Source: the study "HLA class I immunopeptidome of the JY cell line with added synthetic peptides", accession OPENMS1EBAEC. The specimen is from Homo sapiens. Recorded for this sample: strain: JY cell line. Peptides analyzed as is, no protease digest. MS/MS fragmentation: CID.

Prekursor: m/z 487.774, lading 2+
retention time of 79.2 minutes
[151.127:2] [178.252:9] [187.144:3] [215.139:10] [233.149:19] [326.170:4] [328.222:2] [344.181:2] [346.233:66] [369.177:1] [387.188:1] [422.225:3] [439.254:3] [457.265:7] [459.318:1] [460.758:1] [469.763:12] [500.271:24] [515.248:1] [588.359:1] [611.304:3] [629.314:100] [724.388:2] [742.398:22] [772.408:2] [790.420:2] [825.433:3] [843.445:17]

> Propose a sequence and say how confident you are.
ALSDLEITL (confidence 0.99)

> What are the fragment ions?
ion	m/z
y2-H2O	215.139
y2	233.149
int EIT-H2O	326.170
y3-H2O	328.222
int EIT	344.181
y3	346.233
b4-H2O	369.177
b4	387.188
y4-H2O	457.265
b5	500.271
y5	588.359
b6-H2O	611.304
b6	629.314
b7-H2O	724.388
b7	742.398
y7-H2O	772.408
y7	790.420
b8-H2O	825.433
b8	843.445